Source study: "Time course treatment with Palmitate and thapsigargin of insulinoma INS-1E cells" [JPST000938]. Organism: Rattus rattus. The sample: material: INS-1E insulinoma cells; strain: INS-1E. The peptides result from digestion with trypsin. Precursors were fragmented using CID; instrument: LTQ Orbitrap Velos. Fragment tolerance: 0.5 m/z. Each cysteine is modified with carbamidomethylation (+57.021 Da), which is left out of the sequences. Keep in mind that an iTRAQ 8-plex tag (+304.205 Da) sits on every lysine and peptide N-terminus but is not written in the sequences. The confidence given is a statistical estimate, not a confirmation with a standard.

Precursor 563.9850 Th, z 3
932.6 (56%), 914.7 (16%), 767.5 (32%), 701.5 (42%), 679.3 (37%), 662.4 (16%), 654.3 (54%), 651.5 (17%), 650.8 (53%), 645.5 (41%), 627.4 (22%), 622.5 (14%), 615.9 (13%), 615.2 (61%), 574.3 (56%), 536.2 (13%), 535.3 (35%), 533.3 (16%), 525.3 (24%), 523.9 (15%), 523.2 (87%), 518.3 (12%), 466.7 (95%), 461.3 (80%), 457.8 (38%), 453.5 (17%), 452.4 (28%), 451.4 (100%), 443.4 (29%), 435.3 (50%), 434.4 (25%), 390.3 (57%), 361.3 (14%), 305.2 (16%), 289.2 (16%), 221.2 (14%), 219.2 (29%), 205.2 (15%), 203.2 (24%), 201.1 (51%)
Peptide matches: {"EVEAQALALATNR": "99%"}
Chemical formula: C65[13C]7H124N21[15N]O24 | Theoretical neutral mass: 1688.9364 Da | Mass error: -1.9 ppm | Share of listed intensity explained: 49% | Bonds covered: 9 of 12 | Protein: NOP9 nucleolar protein (Nop9, D3ZKI9) | Location: 92-104 | Neutral mass: 1688.933 Da
Peaks accounted for: {"y2": 289.2, "y3": 390.3, "y4": 461.3, "y5": 574.3, "y6": 645.5, "b1": 434.4, "b2": 533.3, "b3": 662.4, "b6": 932.6, "b6++": 466.7, "b7++": 523.2, "b10++": 650.8, "b11++": 701.5, "y6-H2O": 627.4, "b6-H2O++": 457.8}